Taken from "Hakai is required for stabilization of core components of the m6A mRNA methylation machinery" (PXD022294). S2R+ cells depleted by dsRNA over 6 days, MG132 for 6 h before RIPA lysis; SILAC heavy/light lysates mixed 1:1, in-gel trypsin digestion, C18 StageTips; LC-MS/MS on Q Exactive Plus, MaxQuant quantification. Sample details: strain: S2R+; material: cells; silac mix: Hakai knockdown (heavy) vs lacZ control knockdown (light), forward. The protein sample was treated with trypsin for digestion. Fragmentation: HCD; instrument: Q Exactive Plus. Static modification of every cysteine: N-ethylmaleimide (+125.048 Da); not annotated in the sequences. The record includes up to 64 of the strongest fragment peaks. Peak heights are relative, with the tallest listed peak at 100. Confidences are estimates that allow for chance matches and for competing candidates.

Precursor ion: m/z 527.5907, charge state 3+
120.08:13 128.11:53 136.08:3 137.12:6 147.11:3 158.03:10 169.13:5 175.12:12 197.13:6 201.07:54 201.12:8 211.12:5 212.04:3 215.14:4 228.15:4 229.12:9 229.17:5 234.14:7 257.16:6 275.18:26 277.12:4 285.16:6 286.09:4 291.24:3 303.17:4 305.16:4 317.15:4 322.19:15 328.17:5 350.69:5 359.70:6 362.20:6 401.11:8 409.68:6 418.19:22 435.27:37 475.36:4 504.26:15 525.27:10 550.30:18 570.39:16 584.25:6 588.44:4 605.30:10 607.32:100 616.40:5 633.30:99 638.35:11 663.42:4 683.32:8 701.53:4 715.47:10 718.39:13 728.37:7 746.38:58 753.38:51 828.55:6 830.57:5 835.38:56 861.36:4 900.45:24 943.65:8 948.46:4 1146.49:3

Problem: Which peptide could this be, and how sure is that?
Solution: ARFEELCGDLFR
Confidence in the match: 99%
Close rivals: none close

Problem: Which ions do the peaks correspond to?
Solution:
- 175.12: y(1) +R
- 322.19: y(2) +F
- 435.27: y(3) +L
- 550.30: y(4) +D
- 607.32: y(5) +G
- 835.38: y(6) +C
- 418.19: y(6) 2+
- 948.46: y(7) +L
- 228.15: b(2) +AR
- 504.26: b(4) +FE
- 633.30: b(5) +E
- 317.15: b(5) 2+
- 746.38: b(6) +L
- 1146.49: b(9) +CGD
- 305.16: y(2)-NH3
- 409.68: y(6)-NH3 2+
- 211.12: b(2)-NH3
- 728.37: b(6)-H2O
- 605.30: a(5)
- 718.39: a(6)
- 201.12: internal DL-CO
- 229.12: internal DL
- 277.12: internal FE
- 286.09: internal CG
- 401.11: internal CGD
- 120.08: immonium F

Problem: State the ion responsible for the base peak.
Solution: m/z: 607.32 | Ion: y(5) | Description: the last 5 residues (GDLFR), charge 1+

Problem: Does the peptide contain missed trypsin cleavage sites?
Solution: Missed cleavage count: 1; located after R2.

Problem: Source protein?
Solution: Heat shock protein 68 (Hsp68, O97125), residues 298 to 309.